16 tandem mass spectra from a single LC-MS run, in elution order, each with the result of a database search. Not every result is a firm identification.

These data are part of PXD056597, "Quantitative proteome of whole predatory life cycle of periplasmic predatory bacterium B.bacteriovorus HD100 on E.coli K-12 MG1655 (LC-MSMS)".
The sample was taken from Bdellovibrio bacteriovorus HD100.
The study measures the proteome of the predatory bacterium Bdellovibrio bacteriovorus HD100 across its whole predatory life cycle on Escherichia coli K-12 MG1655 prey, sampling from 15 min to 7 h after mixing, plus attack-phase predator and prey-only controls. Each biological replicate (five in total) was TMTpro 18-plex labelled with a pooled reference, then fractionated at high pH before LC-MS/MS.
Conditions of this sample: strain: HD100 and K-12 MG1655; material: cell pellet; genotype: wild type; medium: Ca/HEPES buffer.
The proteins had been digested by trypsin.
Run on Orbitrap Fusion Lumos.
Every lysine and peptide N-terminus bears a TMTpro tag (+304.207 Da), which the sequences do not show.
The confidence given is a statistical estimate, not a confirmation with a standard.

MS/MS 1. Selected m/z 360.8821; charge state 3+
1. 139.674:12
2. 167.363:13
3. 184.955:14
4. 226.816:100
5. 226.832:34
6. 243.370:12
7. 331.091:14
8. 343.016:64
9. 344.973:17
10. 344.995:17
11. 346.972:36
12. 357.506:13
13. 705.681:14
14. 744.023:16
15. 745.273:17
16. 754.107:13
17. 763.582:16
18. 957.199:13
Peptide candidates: not identified
Precursor neutral mass: 1079.624 Da

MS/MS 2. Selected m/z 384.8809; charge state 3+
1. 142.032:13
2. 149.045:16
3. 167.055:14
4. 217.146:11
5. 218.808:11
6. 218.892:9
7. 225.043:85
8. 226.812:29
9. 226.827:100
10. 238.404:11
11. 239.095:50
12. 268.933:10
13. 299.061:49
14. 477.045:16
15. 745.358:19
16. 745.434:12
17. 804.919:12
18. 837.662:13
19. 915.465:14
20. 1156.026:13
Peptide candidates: not identified
Precursor neutral mass: 1151.621 Da

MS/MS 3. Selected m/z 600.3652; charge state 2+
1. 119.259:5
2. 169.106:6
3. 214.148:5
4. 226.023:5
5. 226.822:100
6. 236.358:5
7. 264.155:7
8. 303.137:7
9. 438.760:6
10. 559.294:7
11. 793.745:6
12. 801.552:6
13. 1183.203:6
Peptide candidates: no reliable match
Precursor neutral mass: 1198.716 Da

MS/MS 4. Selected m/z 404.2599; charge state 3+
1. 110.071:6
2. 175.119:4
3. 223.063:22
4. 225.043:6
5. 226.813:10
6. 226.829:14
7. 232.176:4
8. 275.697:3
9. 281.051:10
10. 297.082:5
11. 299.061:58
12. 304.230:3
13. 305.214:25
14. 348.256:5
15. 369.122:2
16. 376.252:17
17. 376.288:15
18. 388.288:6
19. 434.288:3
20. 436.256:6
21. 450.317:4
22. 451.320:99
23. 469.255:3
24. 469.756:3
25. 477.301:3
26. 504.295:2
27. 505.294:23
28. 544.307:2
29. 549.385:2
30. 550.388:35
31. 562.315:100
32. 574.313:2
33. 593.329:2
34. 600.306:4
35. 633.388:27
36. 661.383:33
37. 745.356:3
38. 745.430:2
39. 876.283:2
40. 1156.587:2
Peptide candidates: no confident match
Precursor neutral mass: 1209.758 Da

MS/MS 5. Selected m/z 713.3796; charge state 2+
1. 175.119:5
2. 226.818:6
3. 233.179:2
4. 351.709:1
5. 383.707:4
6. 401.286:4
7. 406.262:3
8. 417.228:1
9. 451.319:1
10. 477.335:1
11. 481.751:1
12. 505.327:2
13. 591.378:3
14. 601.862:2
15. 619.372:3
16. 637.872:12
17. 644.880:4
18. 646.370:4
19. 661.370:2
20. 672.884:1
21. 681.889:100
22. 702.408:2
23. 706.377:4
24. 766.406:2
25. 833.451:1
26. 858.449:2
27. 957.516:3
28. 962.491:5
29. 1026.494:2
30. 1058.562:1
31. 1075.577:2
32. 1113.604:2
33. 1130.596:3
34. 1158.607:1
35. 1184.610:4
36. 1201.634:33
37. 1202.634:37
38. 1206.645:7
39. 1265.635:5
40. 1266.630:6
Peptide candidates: no peptide assigned
Precursor neutral mass: 1424.745 Da

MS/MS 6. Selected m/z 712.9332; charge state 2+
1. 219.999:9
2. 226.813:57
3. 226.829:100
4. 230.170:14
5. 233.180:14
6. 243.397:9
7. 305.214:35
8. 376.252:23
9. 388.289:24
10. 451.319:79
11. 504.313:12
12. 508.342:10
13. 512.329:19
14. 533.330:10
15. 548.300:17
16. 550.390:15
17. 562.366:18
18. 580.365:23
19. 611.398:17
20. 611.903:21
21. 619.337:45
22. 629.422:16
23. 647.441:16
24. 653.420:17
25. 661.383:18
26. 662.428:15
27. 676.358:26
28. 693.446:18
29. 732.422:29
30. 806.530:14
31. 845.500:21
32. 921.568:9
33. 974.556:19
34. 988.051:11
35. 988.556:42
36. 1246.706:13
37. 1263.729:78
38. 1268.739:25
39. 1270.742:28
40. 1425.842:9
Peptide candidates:
1. AQDLLEK (probable)
Cleavages seen: 6 of 6
Protein's organism: Bdellovibrio bacteriovorus
Precursor neutral mass: 1423.852 Da
Peak assignments:
y1	451.32
y2	580.37
y3	693.45
y4	806.53
y5	921.57
b1	376.25
b2	504.31
b3	619.34
b4	732.42
b5	845.50
b6	974.56
tag ion	305.21

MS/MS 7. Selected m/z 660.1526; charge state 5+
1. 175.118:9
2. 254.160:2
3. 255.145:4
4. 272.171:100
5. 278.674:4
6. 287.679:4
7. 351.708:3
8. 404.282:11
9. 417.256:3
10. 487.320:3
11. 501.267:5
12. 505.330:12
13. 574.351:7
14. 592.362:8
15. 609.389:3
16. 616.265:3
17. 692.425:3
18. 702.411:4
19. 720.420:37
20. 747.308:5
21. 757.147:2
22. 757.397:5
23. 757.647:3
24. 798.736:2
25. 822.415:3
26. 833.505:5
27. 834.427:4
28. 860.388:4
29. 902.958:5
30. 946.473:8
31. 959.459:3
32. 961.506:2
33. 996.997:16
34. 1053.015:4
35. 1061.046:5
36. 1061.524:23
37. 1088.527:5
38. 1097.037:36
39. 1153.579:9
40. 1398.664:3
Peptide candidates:
1. VTSQIAETSHLRPNEVVIMTNERDPR (probable)
Cleavages seen: 7 of 25
Protein's organism: Bdellovibrio bacteriovorus
Precursor neutral mass: 3295.727 Da
Peak assignments:
y1	175.12
y2	272.17
b1	404.28
b2	505.33
b3	592.36
b4	720.42
b5	833.51
y2-18	254.16
y2-17	255.15
y16-17^2	961.51
b2-18	487.32
b3-18	574.35
b4-18	702.41
a4	692.43

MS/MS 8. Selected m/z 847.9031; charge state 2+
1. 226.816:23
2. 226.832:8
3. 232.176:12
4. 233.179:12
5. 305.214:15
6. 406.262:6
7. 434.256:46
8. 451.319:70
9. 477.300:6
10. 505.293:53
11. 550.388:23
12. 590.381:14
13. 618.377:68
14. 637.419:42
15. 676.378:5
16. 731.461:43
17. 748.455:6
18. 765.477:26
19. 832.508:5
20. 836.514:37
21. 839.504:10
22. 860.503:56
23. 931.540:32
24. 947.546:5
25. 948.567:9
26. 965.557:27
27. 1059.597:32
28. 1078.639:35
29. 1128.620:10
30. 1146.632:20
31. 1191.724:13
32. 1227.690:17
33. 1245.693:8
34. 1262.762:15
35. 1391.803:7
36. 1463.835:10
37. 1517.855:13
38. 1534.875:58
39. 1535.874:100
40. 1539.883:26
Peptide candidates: unassigned
Precursor neutral mass: 1693.792 Da
Part of the spectrum fits: EAILEAQSVK [z=2] - y1 451.32, b2 505.29, y2 550.39, b3 618.38, y3 637.42, b4 731.46, y4 765.48, y5 836.51, b5 860.50, b6 931.54, y6 965.56, b7 1059.60, y7 1078.64, b8 1146.63, y8 1191.72, b9 1245.69, y9 1262.76

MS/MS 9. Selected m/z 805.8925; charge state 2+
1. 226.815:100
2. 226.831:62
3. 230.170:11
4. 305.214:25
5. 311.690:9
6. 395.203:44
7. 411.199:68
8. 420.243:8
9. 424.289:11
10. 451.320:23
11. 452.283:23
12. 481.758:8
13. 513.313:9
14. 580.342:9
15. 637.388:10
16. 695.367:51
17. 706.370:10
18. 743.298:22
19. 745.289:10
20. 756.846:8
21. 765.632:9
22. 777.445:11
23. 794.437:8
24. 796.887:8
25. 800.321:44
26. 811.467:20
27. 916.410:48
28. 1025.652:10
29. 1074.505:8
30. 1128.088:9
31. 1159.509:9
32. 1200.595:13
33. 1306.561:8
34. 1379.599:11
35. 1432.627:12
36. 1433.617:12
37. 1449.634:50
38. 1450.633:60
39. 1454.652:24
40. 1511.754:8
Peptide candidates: no confident match
Precursor neutral mass: 1609.770 Da

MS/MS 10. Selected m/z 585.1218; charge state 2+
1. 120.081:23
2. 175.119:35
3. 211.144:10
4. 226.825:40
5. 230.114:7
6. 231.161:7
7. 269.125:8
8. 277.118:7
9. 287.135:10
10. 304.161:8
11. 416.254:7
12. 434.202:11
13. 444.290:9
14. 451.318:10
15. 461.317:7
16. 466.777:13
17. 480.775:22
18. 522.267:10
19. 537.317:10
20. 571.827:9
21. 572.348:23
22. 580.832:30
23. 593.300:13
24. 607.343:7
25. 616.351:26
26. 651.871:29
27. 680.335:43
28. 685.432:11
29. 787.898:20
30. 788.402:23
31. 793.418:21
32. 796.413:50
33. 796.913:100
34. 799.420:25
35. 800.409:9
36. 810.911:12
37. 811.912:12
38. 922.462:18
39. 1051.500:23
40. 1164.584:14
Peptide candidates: unidentified
Precursor neutral mass: 1168.229 Da
Part of the spectrum fits: RQIEEISAAFER [z=3] - y1 175.12, y2 304.16, y4 522.27, y5 593.30, y6 680.34, y7 793.42, y8 922.46, y9 1051.50, y10 1164.58

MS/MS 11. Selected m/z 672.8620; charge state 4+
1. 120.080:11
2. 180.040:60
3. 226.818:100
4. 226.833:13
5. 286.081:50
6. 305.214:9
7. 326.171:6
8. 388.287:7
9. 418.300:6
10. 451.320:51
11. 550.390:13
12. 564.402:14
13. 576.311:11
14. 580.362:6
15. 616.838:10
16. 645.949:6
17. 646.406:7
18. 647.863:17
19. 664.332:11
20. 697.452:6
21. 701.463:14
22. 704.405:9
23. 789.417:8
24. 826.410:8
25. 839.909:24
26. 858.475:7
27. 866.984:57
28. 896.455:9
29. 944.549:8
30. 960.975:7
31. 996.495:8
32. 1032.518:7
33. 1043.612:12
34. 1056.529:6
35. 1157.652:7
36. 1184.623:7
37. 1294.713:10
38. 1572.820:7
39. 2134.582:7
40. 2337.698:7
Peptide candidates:
1. QWEASANRDTSQIEAFVK (probable)
Cleavages seen: 6 of 17
Protein's organism: Bdellovibrio bacteriovorus
Precursor neutral mass: 2687.419 Da
Peak assignments:
y1	451.32
y2	550.39
y3	697.45
b12^2	839.91
b13^2	896.46
b14^2	960.98
b15^2	996.50
Imm-F	120.08
tag ion	305.21

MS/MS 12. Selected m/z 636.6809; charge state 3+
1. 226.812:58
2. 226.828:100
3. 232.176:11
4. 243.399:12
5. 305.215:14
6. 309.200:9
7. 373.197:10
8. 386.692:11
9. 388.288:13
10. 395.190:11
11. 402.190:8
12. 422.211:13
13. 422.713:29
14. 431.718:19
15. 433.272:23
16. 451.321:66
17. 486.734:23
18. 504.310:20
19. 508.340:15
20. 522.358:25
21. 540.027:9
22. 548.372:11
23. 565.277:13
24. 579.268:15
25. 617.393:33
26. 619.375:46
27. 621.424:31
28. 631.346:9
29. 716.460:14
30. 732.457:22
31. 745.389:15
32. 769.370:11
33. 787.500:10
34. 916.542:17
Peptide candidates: unidentified
Precursor neutral mass: 1907.021 Da

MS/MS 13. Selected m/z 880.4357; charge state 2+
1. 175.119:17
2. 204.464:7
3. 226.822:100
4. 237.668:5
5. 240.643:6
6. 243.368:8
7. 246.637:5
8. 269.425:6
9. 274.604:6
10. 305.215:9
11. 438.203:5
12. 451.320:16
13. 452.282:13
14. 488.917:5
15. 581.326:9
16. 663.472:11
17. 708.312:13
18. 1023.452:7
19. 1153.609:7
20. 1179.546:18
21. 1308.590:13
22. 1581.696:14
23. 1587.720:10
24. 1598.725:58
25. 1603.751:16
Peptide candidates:
1. FEGVSVETWMDR (probable)
Cleavages seen: 6 of 11
Protein's organism: Bdellovibrio bacteriovorus
Precursor neutral mass: 1758.857 Da
Peak assignments:
y1	175.12
y5	708.31
y8	1023.45
y10	1179.55
y11	1308.59
b1	452.28
b2	581.33
b8	1153.61
tag ion	305.22

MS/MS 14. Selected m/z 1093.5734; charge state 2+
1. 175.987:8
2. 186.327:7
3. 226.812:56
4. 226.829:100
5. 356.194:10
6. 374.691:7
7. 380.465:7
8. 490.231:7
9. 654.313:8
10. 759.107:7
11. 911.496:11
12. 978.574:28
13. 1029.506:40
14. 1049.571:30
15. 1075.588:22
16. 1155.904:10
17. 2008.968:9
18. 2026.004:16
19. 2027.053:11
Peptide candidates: not identified
Precursor neutral mass: 2185.132 Da

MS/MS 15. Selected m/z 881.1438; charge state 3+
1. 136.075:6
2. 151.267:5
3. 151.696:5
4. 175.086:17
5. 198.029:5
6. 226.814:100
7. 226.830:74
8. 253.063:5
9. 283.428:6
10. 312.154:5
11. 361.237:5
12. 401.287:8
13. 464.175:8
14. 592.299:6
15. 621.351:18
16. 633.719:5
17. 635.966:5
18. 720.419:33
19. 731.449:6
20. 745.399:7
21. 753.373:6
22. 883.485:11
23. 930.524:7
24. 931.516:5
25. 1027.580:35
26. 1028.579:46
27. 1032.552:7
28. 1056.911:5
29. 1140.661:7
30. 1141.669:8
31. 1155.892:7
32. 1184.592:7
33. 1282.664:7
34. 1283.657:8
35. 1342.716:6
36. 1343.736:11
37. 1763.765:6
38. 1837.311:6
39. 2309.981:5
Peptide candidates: no reliable match
Precursor neutral mass: 2640.410 Da

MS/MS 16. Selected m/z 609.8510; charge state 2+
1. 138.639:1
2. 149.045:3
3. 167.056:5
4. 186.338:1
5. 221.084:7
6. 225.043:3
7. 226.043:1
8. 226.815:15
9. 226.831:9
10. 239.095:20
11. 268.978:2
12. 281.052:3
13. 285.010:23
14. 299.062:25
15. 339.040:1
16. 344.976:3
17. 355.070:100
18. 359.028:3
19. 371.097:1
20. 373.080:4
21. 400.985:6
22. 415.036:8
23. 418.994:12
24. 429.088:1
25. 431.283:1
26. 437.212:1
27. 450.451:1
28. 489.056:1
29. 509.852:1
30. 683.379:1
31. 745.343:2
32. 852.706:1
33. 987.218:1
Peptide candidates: no reliable match
Precursor neutral mass: 1217.687 Da